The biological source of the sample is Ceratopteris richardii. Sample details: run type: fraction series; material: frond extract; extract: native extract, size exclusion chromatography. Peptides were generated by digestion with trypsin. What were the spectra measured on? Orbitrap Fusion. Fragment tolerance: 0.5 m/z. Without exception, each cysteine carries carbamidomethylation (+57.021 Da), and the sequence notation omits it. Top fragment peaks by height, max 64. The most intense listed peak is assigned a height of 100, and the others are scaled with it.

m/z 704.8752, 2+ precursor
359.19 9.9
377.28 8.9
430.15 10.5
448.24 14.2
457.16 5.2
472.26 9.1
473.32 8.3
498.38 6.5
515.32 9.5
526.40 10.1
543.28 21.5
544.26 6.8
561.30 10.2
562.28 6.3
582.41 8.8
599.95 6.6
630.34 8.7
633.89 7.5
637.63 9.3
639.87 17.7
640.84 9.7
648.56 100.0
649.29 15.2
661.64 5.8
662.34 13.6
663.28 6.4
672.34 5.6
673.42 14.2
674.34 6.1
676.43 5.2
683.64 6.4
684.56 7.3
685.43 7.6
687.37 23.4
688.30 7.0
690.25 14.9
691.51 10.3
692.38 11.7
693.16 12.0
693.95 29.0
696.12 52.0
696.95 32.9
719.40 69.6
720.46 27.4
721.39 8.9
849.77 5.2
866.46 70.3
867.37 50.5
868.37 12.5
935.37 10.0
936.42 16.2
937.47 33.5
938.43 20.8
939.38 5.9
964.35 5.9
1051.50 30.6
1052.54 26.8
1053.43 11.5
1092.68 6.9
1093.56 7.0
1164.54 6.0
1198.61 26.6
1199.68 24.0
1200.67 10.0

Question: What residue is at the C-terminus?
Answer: Arginine (R).

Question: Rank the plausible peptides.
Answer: LPFNAFGTLAMAR (99%)

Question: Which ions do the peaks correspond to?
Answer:
377.28: y3
448.24: y4
561.30: y5
662.34: y6
719.40: y7
866.46: y8
937.47: y9
1051.50: y10
1198.61: y11
599.95: y11++
648.56: y12++
472.26: b4
543.28: b5
690.25: b6
359.19: y3-H2O
430.15: y4-H2O
672.34: b6-H2O
673.42: b6-NH3
515.32: a5
526.40: y10++ or b5-NH3
696.12: p-H2O++
663.28: y6 iso1
674.34: b6-NH3 iso1
720.46: y7 iso1
867.37: y8 iso1
938.43: y9 iso1
1199.68: y11 iso1

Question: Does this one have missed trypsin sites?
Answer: No site was missed.

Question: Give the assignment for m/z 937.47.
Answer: m/z 937.47 = y9; the last 9 residues (AFGTLAMAR), charge 1+.

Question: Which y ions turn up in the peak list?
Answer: y3, y4, y5, y6, y7, y8, y9, y10, y11 and y12.

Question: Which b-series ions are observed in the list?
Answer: b4, b5 and b6.